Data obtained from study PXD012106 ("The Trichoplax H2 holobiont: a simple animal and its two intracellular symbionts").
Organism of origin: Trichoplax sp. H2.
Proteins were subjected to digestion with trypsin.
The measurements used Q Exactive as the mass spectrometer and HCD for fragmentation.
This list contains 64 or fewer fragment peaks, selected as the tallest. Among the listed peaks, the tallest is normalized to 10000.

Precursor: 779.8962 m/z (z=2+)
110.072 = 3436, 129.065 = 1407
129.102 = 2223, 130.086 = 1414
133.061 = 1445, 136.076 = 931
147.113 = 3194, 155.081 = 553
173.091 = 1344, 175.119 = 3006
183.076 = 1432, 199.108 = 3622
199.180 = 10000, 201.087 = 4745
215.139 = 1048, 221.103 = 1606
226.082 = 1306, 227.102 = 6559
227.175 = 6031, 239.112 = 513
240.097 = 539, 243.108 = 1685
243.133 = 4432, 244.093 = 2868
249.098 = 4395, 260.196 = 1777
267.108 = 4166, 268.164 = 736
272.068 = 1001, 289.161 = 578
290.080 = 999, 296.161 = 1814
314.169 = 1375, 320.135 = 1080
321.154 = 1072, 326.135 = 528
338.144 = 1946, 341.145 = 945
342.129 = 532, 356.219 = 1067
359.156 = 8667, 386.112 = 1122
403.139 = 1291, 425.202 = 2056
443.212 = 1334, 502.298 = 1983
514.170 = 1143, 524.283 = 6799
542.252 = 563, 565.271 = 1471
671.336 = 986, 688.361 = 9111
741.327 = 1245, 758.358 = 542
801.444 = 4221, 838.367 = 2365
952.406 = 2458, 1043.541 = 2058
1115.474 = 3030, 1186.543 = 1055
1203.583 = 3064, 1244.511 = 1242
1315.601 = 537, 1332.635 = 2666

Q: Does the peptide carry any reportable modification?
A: Yes, the following: carbamidomethylation on C4.

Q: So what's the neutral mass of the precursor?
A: Mass (neutral) 1557.778 Da, computed as (m/z − 1.00728) × 2.

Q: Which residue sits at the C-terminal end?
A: K, that is, lysine.

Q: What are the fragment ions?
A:
y1-H2O+: 129.102
y1-NH3+: 130.086
y1+: 147.113
a2+: 199.180
b2+: 227.175
y2+: 260.196
b3+: 356.219
int. C(cam)NQ: 403.139
y4+: 502.298
y6-NH3+: 671.336
y6+: 688.361
b6-NH3+: 741.327
b6+: 758.358
y7+: 801.444
y9+: 1043.541
y10-NH3+: 1186.543
y10+: 1203.583
y11-NH3+: 1315.601
y11+: 1332.635

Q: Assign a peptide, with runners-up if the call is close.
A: LLEC(cam)NQLGENQIK (prob. 99%)
Likely interfering peptide: EALEYNGSEFENR (2+), giving y1+ 175.119, b2+ 201.087, y2+ 289.161, b3+ 314.169, b4+ 443.212, y4+ 565.271, y7+ 838.367, y8+ 952.406, y9+ 1115.474, y10+ 1244.511